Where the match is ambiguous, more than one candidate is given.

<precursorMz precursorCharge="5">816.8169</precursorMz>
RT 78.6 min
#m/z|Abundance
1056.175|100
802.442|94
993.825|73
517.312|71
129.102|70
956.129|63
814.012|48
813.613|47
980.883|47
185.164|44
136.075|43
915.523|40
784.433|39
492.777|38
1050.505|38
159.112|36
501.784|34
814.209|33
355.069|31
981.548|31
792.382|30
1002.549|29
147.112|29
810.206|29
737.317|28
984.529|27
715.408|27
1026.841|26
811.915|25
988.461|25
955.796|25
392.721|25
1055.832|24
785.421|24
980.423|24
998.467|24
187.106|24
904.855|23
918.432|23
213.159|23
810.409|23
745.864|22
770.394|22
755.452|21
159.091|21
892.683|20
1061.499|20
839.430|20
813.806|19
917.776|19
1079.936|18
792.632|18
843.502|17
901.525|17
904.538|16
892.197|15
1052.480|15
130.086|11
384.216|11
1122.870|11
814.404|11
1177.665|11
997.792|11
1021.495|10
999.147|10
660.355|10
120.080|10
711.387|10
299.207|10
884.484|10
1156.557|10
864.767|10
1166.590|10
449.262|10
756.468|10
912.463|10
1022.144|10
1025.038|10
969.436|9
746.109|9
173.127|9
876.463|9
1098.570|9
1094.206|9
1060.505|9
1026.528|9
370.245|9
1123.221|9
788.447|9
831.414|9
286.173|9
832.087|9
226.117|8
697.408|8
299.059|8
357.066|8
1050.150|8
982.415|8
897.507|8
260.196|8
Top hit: KGIAFPTSISVNNC[+57.0215]VC[+57.0215]HFSPLKSDQDYILKEGDLVK 99%
Calculated mass: 4079.0496 Da | Cleavages seen: 19 of 35 | Protein's organism: Homo sapiens | Measured neutral mass: 4079.048 Da | Residues whose order the peaks leave open: K1-I3, P6-T7, C14-V15, H17-S19, P20-K22, S23-D26, Y27-I28, E31-V35
Assignments: 120.080 (F immonium), 129.102 (y_1-H2O), 130.086 (y_1-NH3), 136.075 (Y immonium), 147.112 (y_1), 299.207 (b_3), 370.245 (b_4), 392.721 (b_8-H2O++), 449.262 (b_9-H2O++), 492.777 (b_10-H2O++), 501.784 (b_10++), 517.312 (b_5), 660.355 (y_6), 697.408 (b_7-H2O), 715.408 (b_7), 784.433 (b_8-H2O), 785.421 (b_8-NH3), 788.447 (y_7), 802.442 (b_8), 811.915 (y_14++), 831.414 (y_21+++), 897.507 (b_9-H2O), 901.525 (y_8), 915.523 (b_9), 917.776 (y_23+++), 955.796 (y_24+++), 956.129 (y_24+++ isotope), 984.529 (b_10-H2O), 993.825 (y_25+++), 1002.549 (b_10), 1026.841 (y_26+++), 1055.832 (y_27+++), 1060.505 (b_19++), 1156.557 (b_21-H2O++), 1166.590 (y_20++), 1177.665 (y_10)

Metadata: Sample: Homo sapiens. Sample details: extract: whole proteome; method: triplex SILAC (light/medium/heavy), basic reversed-phase fractionation, Q Exactive; silac mix: light lenalidomide 1 uM, medium lenalidomide 10 uM, heavy DMSO; fraction: 24. Digestion was done with trypsin. These are HCD spectra.